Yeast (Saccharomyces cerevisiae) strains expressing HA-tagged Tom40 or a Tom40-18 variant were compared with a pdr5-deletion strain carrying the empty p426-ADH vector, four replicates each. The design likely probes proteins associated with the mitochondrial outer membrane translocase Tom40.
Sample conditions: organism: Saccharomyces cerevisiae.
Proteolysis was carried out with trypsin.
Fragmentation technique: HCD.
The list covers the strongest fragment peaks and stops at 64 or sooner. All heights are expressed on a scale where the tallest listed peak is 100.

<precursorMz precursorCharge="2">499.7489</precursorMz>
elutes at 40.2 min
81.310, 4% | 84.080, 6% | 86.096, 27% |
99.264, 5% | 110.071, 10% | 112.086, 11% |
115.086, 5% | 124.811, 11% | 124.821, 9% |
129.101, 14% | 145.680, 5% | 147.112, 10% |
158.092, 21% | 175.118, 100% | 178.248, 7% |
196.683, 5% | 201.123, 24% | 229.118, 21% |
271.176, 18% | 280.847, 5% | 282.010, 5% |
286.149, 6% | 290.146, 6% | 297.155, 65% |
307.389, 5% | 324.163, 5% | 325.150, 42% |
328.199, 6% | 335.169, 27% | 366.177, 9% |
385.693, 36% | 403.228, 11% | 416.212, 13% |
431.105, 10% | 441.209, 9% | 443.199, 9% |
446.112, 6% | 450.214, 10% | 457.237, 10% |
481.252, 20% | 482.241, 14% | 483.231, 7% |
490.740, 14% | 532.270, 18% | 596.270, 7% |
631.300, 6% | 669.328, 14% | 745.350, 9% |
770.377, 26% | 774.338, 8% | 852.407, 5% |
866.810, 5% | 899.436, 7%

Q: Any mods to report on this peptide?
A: None.

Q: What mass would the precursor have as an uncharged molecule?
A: The calculation (m/z − 1.00728) × 2 returns 997.483 Da.

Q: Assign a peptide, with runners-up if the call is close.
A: VETHEIDR
Conf.: 99%

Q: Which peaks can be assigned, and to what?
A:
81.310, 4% [?] | 84.080, 6% [?] | 86.096, 27% [Imm-L/I] |
99.264, 5% [?] | 110.071, 10% [Imm-H] | 112.086, 11% [Imm-R-NH3] |
115.086, 5% [?] | 124.811, 11% [?] | 124.821, 9% [?] |
129.101, 14% [?] | 145.680, 5% [?] | 147.112, 10% [?] |
158.092, 21% [y(1)-NH3] | 175.118, 100% [y(1)] | 178.248, 7% [?] |
196.683, 5% [?] | 201.123, 24% [a(2)] | 229.118, 21% [b(2)] |
271.176, 18% [?] | 280.847, 5% [?] | 282.010, 5% [?] |
286.149, 6% [?] | 290.146, 6% [y(2)] | 297.155, 65% [?] |
307.389, 5% [?] | 324.163, 5% [?] | 325.150, 42% [?] |
328.199, 6% [?] | 335.169, 27% [y(5)++] | 366.177, 9% [?] |
385.693, 36% [y(6)++] | 403.228, 11% [y(3)] | 416.212, 13% [?] |
431.105, 10% [?] | 441.209, 9% [y(7)-H2O++] | 443.199, 9% [?] |
446.112, 6% [?] | 450.214, 10% [y(7)++] | 457.237, 10% [?] |
481.252, 20% [?] | 482.241, 14% [?] | 483.231, 7% [?] |
490.740, 14% [precursor-H2O++] | 532.270, 18% [y(4)] | 596.270, 7% [b(5)] |
631.300, 6% [?] | 669.328, 14% [y(5)] | 745.350, 9% [?] |
770.377, 26% [y(6)] | 774.338, 8% [?] | 852.407, 5% [?] |
866.810, 5% [?] | 899.436, 7% [y(7)]